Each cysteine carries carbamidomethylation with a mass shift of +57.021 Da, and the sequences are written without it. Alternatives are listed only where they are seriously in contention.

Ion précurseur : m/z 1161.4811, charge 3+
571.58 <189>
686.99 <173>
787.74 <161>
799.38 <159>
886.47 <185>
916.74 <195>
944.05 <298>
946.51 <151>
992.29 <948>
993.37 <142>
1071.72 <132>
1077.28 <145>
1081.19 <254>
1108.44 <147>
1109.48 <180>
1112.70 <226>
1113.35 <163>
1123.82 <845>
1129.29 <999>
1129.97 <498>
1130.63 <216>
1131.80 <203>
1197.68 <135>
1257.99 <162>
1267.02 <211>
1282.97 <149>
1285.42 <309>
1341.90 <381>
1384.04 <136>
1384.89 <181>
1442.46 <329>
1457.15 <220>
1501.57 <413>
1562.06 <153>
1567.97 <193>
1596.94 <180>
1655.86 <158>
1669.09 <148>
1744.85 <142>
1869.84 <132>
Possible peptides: no confident match

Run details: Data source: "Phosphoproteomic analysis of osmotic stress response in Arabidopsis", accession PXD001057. Taxonomy: Arabidopsis thaliana. Conditions of this sample: strain: Columbia-0; genotype: wild type; time: 10 d growth, 5 min treatment; medium: modified Murashige and Skoog liquid medium with 1% sucrose; extract: soluble fraction, phosphopeptides enriched by TiO2; fraction: SCX fraction 4. Measurements were performed with LTQ Orbitrap as the instrument. Fragment tolerance: 0.5 m/z.